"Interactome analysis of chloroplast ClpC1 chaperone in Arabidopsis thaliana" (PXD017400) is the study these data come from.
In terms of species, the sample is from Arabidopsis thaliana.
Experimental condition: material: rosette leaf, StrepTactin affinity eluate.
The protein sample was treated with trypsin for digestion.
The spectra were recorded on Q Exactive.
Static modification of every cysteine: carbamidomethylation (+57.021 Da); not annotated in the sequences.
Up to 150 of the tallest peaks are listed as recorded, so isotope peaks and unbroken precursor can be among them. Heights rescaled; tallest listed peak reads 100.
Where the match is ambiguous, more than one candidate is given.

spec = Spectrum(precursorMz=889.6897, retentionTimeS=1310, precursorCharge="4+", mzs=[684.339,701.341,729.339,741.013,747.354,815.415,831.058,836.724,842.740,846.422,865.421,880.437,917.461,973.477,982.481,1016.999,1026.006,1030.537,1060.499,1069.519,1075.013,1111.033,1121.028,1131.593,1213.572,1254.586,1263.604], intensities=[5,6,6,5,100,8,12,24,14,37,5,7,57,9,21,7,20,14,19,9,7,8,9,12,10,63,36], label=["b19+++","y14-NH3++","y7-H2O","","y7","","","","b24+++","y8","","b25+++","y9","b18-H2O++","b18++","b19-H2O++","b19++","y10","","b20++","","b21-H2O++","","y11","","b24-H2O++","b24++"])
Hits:
* EW[Dioxidation]KPKPVVNHNTTQGSGASSTGETLAVPTEASDK | 0.30
* another sequence or form | 0.70
Measured neutral mass: 3554.730 Da